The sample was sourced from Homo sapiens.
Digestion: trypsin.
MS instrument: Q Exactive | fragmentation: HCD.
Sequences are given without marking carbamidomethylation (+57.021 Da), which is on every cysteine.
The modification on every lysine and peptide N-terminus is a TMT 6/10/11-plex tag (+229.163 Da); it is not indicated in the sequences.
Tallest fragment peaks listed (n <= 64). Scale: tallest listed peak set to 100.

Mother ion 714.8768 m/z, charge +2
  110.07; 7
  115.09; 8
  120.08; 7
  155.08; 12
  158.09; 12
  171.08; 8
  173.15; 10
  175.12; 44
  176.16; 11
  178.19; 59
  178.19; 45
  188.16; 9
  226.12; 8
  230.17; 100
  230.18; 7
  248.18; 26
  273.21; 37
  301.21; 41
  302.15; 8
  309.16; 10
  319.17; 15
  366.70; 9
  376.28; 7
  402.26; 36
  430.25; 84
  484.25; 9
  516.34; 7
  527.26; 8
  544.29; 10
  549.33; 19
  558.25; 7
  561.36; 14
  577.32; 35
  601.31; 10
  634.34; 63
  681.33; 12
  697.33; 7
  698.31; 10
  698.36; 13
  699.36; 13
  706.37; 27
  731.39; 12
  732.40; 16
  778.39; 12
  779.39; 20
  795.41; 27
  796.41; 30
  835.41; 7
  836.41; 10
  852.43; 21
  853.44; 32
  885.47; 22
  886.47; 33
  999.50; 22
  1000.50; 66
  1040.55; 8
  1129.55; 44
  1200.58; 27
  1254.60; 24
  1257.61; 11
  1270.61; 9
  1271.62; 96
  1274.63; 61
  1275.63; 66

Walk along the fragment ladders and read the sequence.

Given a precursor m/z of 714.8768 and a charge of 2+, the neutral mass equals 1427.739 Da.

The y-ion series, read from the C-terminus, with a start of 19.018 (water plus a proton):
y1 175.12: +156.10 = R
y3 319.17: +144.05 = tentatively G + S, order unknown
y ion 544.29: +225.12 = tentatively P + Q, order unknown
y ion 601.31: +57.02 = G
y ion 698.36: +97.05 = P
y ion 795.41: +97.05 = P
y ion 852.43: +57.02 = G
y ion 999.50: +147.07 = F
Subtract the last y ion from the whole peptide (MH+): 429.25 = tentatively A + E, after taking off the terminal +229.16, order unknown

b series read N-terminus first; origin at a proton (1.007):
b1 301.21: +300.20 = A with the terminal +229.16
b2 430.25: +129.04 = E
b3 577.32: +147.07 = F
b4 634.34: +57.02 = G
b5 731.39: +97.05 = P
b7 885.47: +154.08 = tentatively G + P, order unknown

So far the sequence reads AEFGPPG<225.12><144.05>R, with masses in place of the unread parts.

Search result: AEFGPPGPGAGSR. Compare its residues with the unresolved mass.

Gap 225.12 -> PGA (225.111)
Gap 144.05 -> GS (144.053)
Whole peptide: calculated 1427.736 Da, measured 1427.739.

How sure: 99%
Peak annotations: 230.17 [tag ion] | 430.25 [b2] | 634.34 [b4] | 175.12 [y1] | 301.21 [b1] | 273.21 [a1] | 402.26 [a2] | 577.32 [b3] | 795.41 [y9] | 885.47 [b7] | 999.50 [y11] | 852.43 [y10] | 549.33 [a3] | 319.17 [y3] | 698.36 [y8] | 158.09 [y1-NH3] | 778.39 [y9-NH3] | 681.33 [y8-NH3] | 731.39 [b5] | 544.29 [y6] | 309.16 [int(GPPG)] | 601.31 [y7] | 226.12 [int(PGA)] | 302.15 [y3-NH3] | 527.26 [y6-NH3] | 120.08 [imm. F] | 835.41 [y10-NH3]